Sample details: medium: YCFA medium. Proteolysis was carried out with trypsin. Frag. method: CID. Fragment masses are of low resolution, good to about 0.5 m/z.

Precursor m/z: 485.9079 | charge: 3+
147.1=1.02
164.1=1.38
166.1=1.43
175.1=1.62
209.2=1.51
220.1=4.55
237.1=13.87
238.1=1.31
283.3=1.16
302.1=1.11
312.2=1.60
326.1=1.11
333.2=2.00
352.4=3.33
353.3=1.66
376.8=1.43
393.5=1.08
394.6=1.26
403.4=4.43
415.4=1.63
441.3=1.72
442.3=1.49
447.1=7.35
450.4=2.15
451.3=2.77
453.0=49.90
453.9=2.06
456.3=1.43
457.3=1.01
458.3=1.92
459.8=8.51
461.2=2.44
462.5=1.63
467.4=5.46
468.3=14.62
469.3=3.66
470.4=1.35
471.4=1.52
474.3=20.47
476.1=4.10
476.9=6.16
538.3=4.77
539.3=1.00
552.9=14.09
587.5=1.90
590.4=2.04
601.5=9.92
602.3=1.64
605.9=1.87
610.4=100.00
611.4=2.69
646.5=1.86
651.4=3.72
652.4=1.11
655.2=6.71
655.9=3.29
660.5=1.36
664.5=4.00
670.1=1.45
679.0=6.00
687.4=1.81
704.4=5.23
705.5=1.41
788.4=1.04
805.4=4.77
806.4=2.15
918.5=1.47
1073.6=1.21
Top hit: VHN[Deamidated]GEITNEKGEK
Est. probability: 98%
PTMs: deamidation on N3 | Formula: C60H98N18O24 | Theoretical neutral mass: 1454.7001 Da | Precursor mass error: +1.2 ppm | Protein: Glucose-6-phosphate isomerase (pgi, A0A1M5WR47) | Position in protein: 134-146 | Stretches of unproven order: G4-E5, G11-K13
Peak identities:
- 237.1: b_2
- 333.2: y_3
- 403.4: y_7²⁺
- 453.0: y_12³⁺
- 459.8: y_8²⁺
- 461.2: y_4
- 538.3: b_5
- 539.3: b_5+i
- 552.9: y_10²⁺
- 590.4: y_5
- 601.5: y_11-H2O²⁺
- 610.4: y_11²⁺
- 651.4: b_6
- 652.4: b_6+i
- 679.0: y_12²⁺
- 704.4: y_6
- 705.5: y_6+i
- 805.4: y_7
- 806.4: y_7+i